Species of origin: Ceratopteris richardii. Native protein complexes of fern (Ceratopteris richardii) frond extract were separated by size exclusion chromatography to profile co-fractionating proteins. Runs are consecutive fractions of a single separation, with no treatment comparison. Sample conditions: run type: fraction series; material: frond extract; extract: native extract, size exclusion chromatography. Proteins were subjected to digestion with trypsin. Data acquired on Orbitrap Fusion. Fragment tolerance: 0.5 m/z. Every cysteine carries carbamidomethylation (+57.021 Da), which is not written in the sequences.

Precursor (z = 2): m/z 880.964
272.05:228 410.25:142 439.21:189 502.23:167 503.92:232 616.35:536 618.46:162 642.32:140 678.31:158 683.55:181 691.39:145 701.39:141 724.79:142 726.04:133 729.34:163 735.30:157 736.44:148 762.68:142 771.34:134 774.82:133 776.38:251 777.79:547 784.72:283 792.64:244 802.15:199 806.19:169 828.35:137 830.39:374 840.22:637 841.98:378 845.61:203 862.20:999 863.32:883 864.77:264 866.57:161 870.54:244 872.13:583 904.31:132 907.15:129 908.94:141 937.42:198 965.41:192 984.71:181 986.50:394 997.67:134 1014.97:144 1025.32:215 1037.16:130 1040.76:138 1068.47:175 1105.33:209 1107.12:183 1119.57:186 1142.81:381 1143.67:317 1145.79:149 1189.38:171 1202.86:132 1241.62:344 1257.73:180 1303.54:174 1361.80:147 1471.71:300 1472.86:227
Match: GTLTM[Oxidation]VGVEQIGTSVPR
Certainty: 0.99
Calculated mass: 1759.9138 Da | Matched intensity: 28% | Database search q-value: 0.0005 | From protein: Dirigent protein (KP509_36G037800, A0A8T2QB52) | Neutral mass: 1759.913 Da | Residues the ladder does not order: G1-T2, L3-M5, G7-V8, G12-T13, S14-R17
Annotated peaks:
y_2 or b_3 272.05
b_5-H2O 502.23
y_6 616.35
y_7 729.34
y_15 2+ 802.15
precursor-H2O 2+ 872.13
b_9 904.31
y_9 986.50
y_10-NH3 1068.47
y_11 1142.81
y_11 isotope 1143.67
y_12 1241.62
b_13 1303.54
b_15-H2O 1471.71
b_15-H2O isotope 1472.86